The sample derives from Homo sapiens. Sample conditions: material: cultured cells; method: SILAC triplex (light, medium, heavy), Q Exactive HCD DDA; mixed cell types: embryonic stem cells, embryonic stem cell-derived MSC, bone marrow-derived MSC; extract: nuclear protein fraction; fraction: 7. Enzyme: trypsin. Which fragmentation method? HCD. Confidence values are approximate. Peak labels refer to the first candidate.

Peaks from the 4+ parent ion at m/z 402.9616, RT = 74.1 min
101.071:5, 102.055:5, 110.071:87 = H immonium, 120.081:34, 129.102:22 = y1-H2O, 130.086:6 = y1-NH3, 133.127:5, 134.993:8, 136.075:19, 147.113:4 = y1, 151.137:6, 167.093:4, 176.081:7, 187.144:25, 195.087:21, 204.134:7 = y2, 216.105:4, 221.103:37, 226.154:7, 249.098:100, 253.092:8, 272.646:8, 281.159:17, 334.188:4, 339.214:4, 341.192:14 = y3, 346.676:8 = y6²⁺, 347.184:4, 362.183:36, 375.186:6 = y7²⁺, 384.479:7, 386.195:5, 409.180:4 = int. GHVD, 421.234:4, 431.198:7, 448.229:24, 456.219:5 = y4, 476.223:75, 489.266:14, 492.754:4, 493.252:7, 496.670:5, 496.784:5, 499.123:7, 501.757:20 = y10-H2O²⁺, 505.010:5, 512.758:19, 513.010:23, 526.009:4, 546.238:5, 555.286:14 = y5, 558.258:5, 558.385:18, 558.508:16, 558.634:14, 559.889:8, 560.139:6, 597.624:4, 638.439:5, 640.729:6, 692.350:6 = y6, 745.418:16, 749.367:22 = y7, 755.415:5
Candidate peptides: {"[Acetyl]-PHVNVGTIGHVDHGK": "99%"}
Modified residues: acetylation on the N-terminus | Elemental formula: C70H109N23O21 | Precursor error: +0.3 ppm | Cleavages seen: 7 of 14 | Source protein: Elongation factor Tu, mitochondrial (TUFM, P49411) | Organism: Homo sapiens | Order not shown by the fragments: P1-I8